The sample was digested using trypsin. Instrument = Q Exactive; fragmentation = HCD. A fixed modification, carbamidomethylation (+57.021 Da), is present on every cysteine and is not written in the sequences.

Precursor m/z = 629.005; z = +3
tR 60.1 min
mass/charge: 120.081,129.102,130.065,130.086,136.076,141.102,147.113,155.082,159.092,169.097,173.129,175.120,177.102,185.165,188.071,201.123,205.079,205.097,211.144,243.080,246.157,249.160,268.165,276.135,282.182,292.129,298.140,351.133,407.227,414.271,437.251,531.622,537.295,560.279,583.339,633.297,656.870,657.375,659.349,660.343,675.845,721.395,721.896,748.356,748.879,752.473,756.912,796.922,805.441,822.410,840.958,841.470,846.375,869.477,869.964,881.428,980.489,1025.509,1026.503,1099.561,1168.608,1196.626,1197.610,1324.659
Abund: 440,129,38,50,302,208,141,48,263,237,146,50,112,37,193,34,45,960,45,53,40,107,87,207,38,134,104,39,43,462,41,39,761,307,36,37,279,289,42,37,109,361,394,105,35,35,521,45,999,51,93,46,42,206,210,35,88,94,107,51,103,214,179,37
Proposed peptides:
- FGAPAEFQERPAGLPGLK - confident, 99%
Chemical formula: C87H133N23O24
Monoisotopic mass: 1883.9894 Da
Matched intensity: 67%
Observed mass: 1883.993 Da
Residues the ladder does not order: Q8-R10, P11-L14, P15-L17
Fragment ions: 147.113 -> y1 | 414.271 -> y4 | 752.473 -> y8 | 583.339 -> y11^2+ | 656.870 -> y12^2+ | 721.395 -> y13^2+ | 756.912 -> y14^2+ | 805.441 -> y15^2+ | 537.295 -> y15^3+ | 840.958 -> y16^2+ | 869.477 -> y17^2+ | 205.097 -> b2 | 276.135 -> b3 | 129.102 -> y1-H2O | 130.086 -> y1-NH3 | 796.922 -> y15-NH3^2+ | 177.102 -> a2 | 141.102 -> int. AP-CO | 155.082 -> int. PG | 169.097 -> int. AP | 211.144 -> int. LP | 268.165 -> int. GLP | 298.140 -> int. PAE | 120.081 -> imm. F | 657.375 -> y12^2+ 13C | 721.896 -> y13^2+ 13C